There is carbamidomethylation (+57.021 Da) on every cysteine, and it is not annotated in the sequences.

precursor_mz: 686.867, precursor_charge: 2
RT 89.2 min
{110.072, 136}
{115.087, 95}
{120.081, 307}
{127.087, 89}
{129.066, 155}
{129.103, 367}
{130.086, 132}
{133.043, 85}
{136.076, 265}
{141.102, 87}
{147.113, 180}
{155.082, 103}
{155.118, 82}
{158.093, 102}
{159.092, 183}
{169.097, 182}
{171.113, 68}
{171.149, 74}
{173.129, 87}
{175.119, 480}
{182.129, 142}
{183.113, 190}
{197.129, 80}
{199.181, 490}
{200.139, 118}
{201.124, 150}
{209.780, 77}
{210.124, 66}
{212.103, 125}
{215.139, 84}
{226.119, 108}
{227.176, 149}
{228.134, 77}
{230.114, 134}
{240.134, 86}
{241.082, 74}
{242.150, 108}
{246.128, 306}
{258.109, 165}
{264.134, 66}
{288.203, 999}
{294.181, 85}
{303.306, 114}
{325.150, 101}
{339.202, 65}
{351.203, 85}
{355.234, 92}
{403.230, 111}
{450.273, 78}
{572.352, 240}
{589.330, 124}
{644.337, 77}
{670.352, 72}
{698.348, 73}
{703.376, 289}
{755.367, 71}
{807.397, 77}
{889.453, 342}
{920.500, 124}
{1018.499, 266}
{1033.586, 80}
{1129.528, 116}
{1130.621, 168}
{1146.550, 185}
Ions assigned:
175.119: y1
288.203: y2
403.230: y3
589.330: y5
703.376: y6
889.453: y7
1018.499: y8
1146.550: y9
227.176: b2
355.234: b3
670.352: b5
158.093: y1-NH3
1129.528: y9-NH3
199.181: a2
159.092: immonium W
Proposed peptides:
- LIQEWNSVDLR [secure]
Modified residues: none
Formula: C61H97N17O19
Theoretical neutral mass: 1371.7147 Da
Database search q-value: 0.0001

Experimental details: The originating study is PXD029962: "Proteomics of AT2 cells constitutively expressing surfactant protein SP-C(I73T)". The sample analysed here came from Mus musculus. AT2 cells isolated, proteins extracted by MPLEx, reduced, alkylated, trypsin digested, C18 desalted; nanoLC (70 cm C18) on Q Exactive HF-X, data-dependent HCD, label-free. The sample: strain: C57BL/6J; material: isolated lung alveolar type 2 cells; genotype: Sftpc I73T knock-in (I73T/CreERT). Enzymatic digestion was performed using trypsin. Peptide fragmentation: HCD.